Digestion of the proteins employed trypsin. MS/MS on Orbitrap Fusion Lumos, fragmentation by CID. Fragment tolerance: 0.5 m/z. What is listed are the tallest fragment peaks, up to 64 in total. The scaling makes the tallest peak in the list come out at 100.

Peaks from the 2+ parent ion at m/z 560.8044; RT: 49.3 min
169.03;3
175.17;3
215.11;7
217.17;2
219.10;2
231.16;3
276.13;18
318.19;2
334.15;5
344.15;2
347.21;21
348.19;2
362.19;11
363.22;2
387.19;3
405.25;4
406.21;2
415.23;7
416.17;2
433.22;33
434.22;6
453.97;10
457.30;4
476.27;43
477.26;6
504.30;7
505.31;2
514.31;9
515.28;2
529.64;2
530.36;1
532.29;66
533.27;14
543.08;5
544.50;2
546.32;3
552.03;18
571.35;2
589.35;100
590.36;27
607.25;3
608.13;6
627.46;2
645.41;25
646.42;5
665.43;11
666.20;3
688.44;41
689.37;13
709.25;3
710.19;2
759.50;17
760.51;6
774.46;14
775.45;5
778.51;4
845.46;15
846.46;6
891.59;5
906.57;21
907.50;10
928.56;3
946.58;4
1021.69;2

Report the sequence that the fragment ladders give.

Precursor record: m/z 560.8044 | charge 2+ | neutral mass 1119.594 Da.

y series, read from the C-terminus, beginning at water plus a proton (19.018):
y1 175.17: +156.15 = R
y2 276.13: +100.96 = T
y3 347.21: +71.08 = A
y4 476.27: +129.06 = E
y5 589.35: +113.08 = L/I
y6 688.44: +99.09 = V
y7 759.50: +71.06 = A
y8 906.57: +147.07 = F
Final y -> MH+: 214.03 = perhaps D + V, or L/I + T (order unknown)

b fragments, read from the N-terminus, starting with one proton (1.007):
b2 215.11: +214.10 = perhaps D + V, or L/I + T (order unknown)
b3 362.19: +147.08 = F
b4 433.22: +71.03 = A
b5 532.29: +99.07 = V
b6 645.41: +113.12 = L/I
b7 774.46: +129.05 = E
b8 845.46: +71.00 = A
b9 946.58: +101.12 = T
The gap from the last b ion to the whole peptide (MH+, less water) is 156.01, which corresponds to R

Sequence with mass gaps: <gap 214.10>FAVLEATR. I and L are not distinguished.

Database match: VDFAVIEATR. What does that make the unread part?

The gap of 214.10 is VD, calculated 214.095.
Total: 1119.592 Da calculated, 1119.594 Da from the precursor.

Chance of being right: 99%
Ions assigned: 175.17: y1, 276.13: y2, 347.21: y3, 476.27: y4, 589.35: y5, 688.44: y6, 759.50: y7, 906.57: y8, 453.97: y8++, 215.11: b2, 362.19: b3, 433.22: b4, 532.29: b5, 645.41: b6, 774.46: b7, 845.46: b8, 946.58: b9, 571.35: y5-H2O, 344.15: b3-H2O, 415.23: b4-H2O, 514.31: b5-H2O, 928.56: b9-H2O, 334.15: a3, 405.25: a4, 504.30: a5, 552.03: parent-H2O++, 363.22: b3 iso1, 416.17: b4-H2O iso1, 434.22: b4 iso1, 477.26: y4 iso1, 533.27: b5 iso1, 590.36: y5 iso1, 646.42: b6 iso1, 689.37: y6 iso1, 760.51: y7 iso1, 775.45: b7 iso1, 846.46: b8 iso1, 907.50: y8 iso1